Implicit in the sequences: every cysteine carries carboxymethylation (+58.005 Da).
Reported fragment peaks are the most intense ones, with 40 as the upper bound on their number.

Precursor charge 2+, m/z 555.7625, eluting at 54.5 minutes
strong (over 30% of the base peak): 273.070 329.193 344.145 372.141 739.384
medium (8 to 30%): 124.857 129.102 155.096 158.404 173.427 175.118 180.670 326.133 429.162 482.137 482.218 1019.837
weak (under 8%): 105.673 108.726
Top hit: (fo)-EDVGQPQPGR (90%)
Intensity explained: 63%
Bonds covered: 5 of 9
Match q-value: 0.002
Organism: Mus musculus
Order not fixed by the main ion series: E1-D2, Q5-Q7, P8-G9
Fragment assignments: {"y1+": 175.118, "y3+": 329.193, "y7+": 739.384, "b2+": 273.070, "b3+": 372.141, "b4+": 429.162, "a3+": 344.145}

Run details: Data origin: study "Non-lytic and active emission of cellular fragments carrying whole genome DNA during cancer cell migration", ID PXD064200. Sample source (organism): Mus musculus. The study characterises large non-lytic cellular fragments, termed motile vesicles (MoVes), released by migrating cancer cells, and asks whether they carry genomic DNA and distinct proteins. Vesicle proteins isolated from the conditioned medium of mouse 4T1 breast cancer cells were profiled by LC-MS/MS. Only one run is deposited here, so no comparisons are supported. Digestion of the proteins employed trypsin. Instrument for these spectra: Orbitrap Fusion.